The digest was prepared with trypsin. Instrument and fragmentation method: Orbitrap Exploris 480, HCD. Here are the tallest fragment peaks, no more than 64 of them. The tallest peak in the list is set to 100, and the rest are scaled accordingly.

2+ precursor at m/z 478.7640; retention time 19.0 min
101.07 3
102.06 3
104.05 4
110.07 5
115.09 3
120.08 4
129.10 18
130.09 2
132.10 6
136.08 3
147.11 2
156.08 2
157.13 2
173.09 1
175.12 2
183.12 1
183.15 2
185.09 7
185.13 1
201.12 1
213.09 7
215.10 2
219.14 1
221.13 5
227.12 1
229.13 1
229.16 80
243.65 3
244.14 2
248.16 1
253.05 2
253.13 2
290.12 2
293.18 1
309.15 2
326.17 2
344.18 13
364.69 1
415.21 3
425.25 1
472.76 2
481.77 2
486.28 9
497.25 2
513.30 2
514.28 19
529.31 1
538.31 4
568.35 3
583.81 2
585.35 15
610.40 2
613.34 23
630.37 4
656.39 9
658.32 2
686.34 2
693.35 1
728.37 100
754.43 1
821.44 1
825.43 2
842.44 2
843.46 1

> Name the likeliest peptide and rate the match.
SRGNVVDPL
Chance of being right: 99%
Alternative assignments: -

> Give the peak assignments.
132.10: y1, 185.09: internal-DP-CO, 213.09: internal-DP, 215.10: internal-VD, 227.12: b2-NH3, 229.16: y2, 244.14: b2, 326.17: y3-H2O, 344.18: y3, 364.69: b7(2+), 415.21: b4, 486.28: a5, 497.25: b5-NH3, 514.28: b5, 585.35: a6, 613.34: b6, 728.37: b7

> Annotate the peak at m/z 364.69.
The signal at m/z 364.69 is annotated b7(2+): the first 7 residues (SRGNVVD), charge 2+.